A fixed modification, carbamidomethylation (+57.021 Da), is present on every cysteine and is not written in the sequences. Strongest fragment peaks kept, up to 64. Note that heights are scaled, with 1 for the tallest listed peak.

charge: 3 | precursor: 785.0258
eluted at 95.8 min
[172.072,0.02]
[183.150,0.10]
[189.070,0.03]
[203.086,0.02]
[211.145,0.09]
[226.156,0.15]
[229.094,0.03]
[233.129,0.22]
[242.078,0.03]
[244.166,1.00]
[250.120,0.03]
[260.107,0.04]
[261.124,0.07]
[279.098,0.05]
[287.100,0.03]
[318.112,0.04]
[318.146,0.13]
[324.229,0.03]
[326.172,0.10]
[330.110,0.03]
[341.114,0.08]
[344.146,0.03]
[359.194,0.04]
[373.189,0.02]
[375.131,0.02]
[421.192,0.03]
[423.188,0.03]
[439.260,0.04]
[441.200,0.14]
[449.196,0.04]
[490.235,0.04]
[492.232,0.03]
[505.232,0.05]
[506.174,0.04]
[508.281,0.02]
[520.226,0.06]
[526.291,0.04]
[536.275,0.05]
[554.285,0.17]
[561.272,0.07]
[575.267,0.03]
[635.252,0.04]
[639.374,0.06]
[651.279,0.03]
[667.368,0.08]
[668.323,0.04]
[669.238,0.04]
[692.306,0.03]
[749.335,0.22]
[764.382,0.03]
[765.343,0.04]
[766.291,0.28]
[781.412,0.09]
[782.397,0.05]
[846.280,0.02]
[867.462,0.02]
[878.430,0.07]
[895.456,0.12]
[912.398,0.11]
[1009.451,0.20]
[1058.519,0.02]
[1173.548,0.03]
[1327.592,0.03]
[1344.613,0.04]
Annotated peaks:
244.166: y2
359.194: y3
490.235: y4
561.272: y5
749.335: y7
912.398: y8
1009.451: y9
505.232: y9(2+)
211.145: b2
324.229: b3
439.260: b4
554.285: b5
667.368: b6
781.412: b7
895.456: b8
1058.519: b9
1173.548: b10
1344.613: b12
226.156: y2-H2O
536.275: b5-H2O
764.382: b7-NH3
878.430: b8-NH3
1327.592: b12-NH3
183.150: a2
526.291: a5
639.374: a6
867.462: a8
172.072: int GN
189.070: int GM
203.086: int MA
229.094: int NN
233.129: int PY-CO
260.107: int GMA
261.124: int PY
279.098: int YD
287.100: int DGN
318.112: int AMD
318.146: int PYG
326.172: int PLD
344.146: int LDD
441.200: int PLDD
520.226: int PYGMA
668.323: int PLDDLN
Hits:
1) LPLDDLNNYDGNPYGMAMDPK, 0.99
Share of listed intensity explained: 81%
Precursor neutral mass: 2352.056 Da

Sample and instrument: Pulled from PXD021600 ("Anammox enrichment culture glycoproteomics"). Species in the dataset: Candidatus Kuenenia stuttgartensis and Candidatus Brocadia sapporoensis. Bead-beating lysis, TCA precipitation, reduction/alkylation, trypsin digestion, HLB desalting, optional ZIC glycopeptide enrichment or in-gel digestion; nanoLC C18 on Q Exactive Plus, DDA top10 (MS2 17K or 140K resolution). Experimental condition: material: enrichment culture biomass. Peptides were produced with trypsin as the protease. Fragmentation: HCD.